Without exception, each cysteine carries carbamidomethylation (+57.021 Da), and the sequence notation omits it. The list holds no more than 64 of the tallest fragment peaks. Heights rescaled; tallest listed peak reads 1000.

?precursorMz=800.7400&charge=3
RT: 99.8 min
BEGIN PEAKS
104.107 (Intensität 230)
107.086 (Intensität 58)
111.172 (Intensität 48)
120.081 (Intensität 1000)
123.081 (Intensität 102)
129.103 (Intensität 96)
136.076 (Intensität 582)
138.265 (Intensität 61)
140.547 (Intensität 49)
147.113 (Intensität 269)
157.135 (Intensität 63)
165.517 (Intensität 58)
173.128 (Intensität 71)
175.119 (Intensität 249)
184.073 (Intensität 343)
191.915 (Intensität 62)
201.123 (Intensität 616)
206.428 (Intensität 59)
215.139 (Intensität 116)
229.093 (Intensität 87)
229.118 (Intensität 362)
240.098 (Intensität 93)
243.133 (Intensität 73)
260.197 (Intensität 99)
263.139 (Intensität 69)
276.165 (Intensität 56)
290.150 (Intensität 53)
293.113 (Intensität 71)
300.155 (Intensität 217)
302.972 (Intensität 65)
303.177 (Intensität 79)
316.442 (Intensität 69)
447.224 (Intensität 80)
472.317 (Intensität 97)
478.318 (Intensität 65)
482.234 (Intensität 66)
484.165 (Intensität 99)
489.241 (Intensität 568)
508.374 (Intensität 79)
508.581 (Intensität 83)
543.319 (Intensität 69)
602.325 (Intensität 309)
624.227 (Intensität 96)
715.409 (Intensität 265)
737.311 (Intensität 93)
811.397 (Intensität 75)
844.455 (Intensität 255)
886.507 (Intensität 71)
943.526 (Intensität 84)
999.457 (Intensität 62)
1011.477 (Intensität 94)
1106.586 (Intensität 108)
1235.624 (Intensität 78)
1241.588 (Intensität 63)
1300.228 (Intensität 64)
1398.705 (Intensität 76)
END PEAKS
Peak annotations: 175.119 is y1+, 303.177 is y2+, 489.241 is y4+, 602.325 is y5+, 715.409 is y6+, 844.455 is y7+, 943.526 is y8+, 1106.586 is y9+, 1235.624 is y10+, 229.118 is b2+, 300.155 is b3+, 447.224 is b4+, 201.123 is a2+, 215.139 is LE-CO internal, 243.133 is LE internal, 263.139 is YV internal, 293.113 is YE internal, 120.081 is imm F, 136.076 is imm Y
First choice: DIAFLEAQIYEYVEILGEQR picked at isotope +1 (moderate) / DIAFLEAQ(deam)IYEYVEILGEQR (very low)

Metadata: Sample origin: Homo sapiens. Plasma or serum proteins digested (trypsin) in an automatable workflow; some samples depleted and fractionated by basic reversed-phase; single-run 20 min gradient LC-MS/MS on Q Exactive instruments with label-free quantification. Sample details: extract: depleted plasma, basic reversed-phase peptide fraction; fraction: 1. Proteins were cut into peptides with trypsin. Fragmented using HCD.